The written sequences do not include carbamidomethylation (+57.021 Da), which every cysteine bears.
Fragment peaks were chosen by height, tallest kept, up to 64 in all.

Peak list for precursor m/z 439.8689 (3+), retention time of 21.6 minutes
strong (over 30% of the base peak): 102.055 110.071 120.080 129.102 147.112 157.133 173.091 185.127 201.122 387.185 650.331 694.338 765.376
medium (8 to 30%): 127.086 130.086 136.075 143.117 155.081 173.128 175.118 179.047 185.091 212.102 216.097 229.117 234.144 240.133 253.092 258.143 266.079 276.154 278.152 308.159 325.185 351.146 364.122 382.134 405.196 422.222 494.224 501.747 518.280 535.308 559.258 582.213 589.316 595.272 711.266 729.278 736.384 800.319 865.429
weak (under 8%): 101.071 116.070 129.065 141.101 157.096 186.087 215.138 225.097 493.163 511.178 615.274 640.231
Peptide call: AEDHEFAIEEK
P(correct): 99%
Mods: none
Chemical formula: C57H84N14O22
Error: -2.7 ppm
Bond coverage: 9 of 10
Source protein: Dynein axonemal intermediate chain 4 (LOC116303703, A0A6P8IQF8)
Peak annotations: y1-H2O = 129.102, y1 = 147.112, imm. E = 102.055, imm. F = 120.080, y3-H2O = 387.185, imm. H = 110.071, a2 = 173.091, y1-NH3 = 130.086, y2-H2O = 258.143, y2 = 276.154, b6 = 729.278, internal-EDH = 382.134, y4 = 518.280, b5 = 582.213, y5 = 589.316, y3 = 405.196, y6 = 736.384, y8++ = 501.747, y7 = 865.429, y9++ = 559.258, b7 = 800.319, b6-H2O = 711.266, internal-EDH-H2O = 364.122, internal-EDHE = 511.178

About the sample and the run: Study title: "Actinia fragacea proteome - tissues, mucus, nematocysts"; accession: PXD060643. Species of origin: Actinia fragacea. Experimental condition: extract: SDT buffer protein extract, trypsin digest. Digestion: trypsin. Instrument: Q Exactive HF, HCD.